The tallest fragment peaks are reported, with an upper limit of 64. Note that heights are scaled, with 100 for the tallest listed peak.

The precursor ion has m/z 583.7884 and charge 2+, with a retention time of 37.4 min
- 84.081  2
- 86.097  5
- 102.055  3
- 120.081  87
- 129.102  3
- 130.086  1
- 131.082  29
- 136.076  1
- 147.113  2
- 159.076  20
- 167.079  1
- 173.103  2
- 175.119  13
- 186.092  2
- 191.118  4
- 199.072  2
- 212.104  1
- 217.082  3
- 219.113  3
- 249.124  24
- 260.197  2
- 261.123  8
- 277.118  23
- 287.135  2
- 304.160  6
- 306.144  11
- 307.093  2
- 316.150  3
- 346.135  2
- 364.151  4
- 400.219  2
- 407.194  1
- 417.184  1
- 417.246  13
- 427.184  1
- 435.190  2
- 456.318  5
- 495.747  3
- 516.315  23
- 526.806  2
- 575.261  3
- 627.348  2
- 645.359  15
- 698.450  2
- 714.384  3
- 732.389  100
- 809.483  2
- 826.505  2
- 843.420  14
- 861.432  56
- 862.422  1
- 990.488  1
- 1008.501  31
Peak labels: y6 (732.389), imm(F) (120.081), y7 (861.432), y8 (1008.501), a2 (131.082), internal FE-28 (249.124), internal FE (277.118), y4 (516.315), b2 (159.076), y5 (645.359), y7-18 (843.420), y1 (175.119), y3 (417.246), b3 (306.144), y2 (304.160), imm(L/I) (86.097), internal AF-28 (191.118), internal FES (364.151), internal ES (217.082), y6-18 (714.384), internal AF (219.113), imm(E) (102.055), y8-18(2+) (495.747), internal SEV (316.150), y5-18 (627.348), y3-17 (400.219), b4 (435.190), y2-17 (287.135), internal ES-18 (199.072), y8-18 (990.488), a4 (407.194)
Sequences that fit:
  SAFESEVLER [secure, 99%]
PTMs: none
Elemental formula: C50H79N13O19
Error: +0.6 ppm
Matched intensity: 91%
Bonds covered: 8 of 9
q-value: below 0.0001
Protein match: DNA polymerase (SMACR_07548, A0A8S8ZY38)
Residues whose order the peaks leave open: S1-A2

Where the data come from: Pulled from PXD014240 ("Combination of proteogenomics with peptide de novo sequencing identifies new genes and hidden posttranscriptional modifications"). Organism: Sordaria macrospora. Recorded for this sample: strain: R19027 (wild type); genotype: wild type; genome: PRJNA391581; material: mycelium; time: 7 days; medium: BMM liquid medium; method: trypsin digestion, pH 8. Enzyme: trypsin.